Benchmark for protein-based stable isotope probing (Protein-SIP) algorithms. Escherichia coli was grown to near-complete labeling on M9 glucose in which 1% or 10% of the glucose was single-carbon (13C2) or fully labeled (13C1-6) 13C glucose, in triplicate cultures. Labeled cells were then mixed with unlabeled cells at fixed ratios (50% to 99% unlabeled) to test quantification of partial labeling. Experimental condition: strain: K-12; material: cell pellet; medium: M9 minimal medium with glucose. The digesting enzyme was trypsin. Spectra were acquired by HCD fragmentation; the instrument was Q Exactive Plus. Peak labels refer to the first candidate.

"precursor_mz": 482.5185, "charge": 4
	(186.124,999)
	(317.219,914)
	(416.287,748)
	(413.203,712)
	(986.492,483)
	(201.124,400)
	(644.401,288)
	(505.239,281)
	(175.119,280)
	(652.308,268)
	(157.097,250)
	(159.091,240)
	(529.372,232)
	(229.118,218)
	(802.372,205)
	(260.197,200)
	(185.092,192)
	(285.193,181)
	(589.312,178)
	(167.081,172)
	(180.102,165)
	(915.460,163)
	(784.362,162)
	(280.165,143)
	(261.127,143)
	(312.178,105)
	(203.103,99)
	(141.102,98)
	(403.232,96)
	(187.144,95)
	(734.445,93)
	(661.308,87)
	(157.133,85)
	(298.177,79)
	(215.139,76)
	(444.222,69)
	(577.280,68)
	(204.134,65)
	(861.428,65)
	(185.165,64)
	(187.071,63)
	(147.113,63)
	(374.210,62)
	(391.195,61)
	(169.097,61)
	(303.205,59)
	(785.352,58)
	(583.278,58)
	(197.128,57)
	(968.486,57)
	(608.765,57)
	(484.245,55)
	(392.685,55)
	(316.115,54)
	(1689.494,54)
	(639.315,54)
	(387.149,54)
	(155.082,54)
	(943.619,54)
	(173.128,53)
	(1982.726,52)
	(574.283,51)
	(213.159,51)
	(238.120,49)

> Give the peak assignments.
260.197  y2 +KI
317.219  y3 +G
416.287  y4 +V
529.372  y5 +L
644.401  y6 +D
444.222  b3 +WKE
802.372  b7
915.460  b8 +L
986.492  b9 +A
784.362  b7-H2O
785.352  b7-NH3
392.685  b7-H2O++
968.486  b9-H2O
577.280  b11-NH3++
280.165  int. PSL-H2O
285.193  int. VGK
298.177  int. PSL
316.115  int. EGE
387.149  int. EGEA
413.203  int. PSLD
159.091  imm. W

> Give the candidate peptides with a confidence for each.
WKEGEATLAPSLDLVGKI (0.99)